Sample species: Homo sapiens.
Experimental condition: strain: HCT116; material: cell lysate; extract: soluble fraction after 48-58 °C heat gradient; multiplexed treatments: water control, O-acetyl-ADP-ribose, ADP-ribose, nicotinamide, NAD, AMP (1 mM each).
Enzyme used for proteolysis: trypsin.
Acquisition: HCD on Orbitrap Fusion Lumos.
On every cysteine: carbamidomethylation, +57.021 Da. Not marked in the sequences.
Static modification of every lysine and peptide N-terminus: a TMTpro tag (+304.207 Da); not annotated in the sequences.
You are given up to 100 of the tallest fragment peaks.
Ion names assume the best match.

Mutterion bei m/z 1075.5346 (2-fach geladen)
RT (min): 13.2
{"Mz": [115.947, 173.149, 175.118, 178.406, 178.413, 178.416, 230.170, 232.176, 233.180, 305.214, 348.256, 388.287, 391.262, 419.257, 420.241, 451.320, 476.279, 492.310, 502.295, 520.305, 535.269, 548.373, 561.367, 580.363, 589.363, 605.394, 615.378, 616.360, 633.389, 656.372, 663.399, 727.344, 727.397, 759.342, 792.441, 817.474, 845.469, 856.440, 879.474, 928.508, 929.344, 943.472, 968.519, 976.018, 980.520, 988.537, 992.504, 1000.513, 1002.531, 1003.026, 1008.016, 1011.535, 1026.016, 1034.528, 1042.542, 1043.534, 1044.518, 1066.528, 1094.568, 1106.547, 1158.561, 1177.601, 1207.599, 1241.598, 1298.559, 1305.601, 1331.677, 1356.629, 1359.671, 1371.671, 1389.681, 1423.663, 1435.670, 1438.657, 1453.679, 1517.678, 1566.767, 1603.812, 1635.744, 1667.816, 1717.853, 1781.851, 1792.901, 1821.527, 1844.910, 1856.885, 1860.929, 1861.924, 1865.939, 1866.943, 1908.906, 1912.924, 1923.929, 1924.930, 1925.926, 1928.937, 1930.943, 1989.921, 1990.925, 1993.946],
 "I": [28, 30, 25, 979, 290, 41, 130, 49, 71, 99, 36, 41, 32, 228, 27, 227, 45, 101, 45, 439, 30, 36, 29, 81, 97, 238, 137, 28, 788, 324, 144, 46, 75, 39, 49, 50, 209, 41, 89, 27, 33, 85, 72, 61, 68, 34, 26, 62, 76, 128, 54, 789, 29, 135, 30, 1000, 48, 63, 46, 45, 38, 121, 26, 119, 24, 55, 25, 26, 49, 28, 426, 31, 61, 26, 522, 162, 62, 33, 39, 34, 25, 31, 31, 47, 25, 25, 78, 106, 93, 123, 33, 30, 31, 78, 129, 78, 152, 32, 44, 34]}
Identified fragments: 451.320 y_1+ +K, 580.363 y_2+ +E, 727.397 y_3+ +M[Oxidation], 856.440 y_4+ +E, 943.472 y_5+ +S, 1044.518 y_6+ +T, 1158.561 y_7+ +N, 1305.601 y_8+ +M[Oxidation], 1517.678 y_10+ +PD, 759.342 y_10++, 419.257 b_1+ +N, 520.305 b_2+ +T, 633.389 b_3+ +L, 845.469 b_5+ +PD, 992.504 b_6+ +M[Oxidation], 1106.547 b_7+ +N, 1207.599 b_8+ +T, 1423.663 b_10+ +SE, 663.399 y_3-CH4SO+, 792.441 y_4-CH4SO+, 879.474 y_5-CH4SO+, 980.520 y_6-CH4SO+, 1094.568 y_7-CH4SO+, 1241.598 y_8-CH4SO+, 1356.629 y_9-CH4SO+, 1453.679 y_10-CH4SO+, 727.344 y_10-CH4SO++, 1566.767 y_11-CH4SO+, 1667.816 y_12-CH4SO+, 502.295 b_2-H2O+, 615.378 b_3-H2O+, 616.360 b_3-NH3+, 928.508 b_6-CH4SO+, 1042.542 b_7-CH4SO+, 1359.671 b_10-CH4SO+, 1635.744 b_12-CH4SO+, 391.262 a_1+, 492.310 a_2+, 605.394 a_3+, 817.474 a_5+, 1043.534 precursor-CH4SO++, 1066.528 precursor-H2O++, 305.214 cleaved tag
Plausible peptides: {"NTLPDM[Oxidation]NTSEM[Oxidation]EK": 0.99}
Molecular formula: C76[13C]14H150N18[15N]4O33S2
Intensity explained: 50%
Order not shown by the fragments: P4-D5